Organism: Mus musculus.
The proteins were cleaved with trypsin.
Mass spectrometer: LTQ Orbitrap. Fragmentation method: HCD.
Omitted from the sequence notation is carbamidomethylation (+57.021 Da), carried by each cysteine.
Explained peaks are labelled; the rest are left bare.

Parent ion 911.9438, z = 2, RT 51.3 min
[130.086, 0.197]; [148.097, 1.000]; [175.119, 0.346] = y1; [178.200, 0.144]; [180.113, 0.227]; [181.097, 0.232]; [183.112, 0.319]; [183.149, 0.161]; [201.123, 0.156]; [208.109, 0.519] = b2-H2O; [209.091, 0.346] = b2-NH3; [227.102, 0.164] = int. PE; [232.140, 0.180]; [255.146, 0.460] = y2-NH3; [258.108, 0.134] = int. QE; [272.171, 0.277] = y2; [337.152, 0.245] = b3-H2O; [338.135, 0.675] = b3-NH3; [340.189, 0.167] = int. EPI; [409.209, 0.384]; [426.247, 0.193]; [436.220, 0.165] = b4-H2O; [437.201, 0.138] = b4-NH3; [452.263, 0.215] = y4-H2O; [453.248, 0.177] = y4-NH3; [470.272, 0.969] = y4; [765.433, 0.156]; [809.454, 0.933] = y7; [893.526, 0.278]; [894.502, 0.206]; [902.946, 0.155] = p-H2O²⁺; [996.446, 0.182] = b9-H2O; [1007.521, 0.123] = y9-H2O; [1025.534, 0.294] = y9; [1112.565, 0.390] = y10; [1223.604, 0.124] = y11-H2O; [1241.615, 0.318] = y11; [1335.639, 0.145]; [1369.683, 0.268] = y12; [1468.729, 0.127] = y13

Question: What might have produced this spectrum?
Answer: QPEVQESSEPIEPTPR, near certain

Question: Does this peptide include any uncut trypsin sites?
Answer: Missed sites: 0.

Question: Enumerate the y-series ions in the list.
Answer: y1, y2, y4, y7, y9, y10, y11, y12 and y13.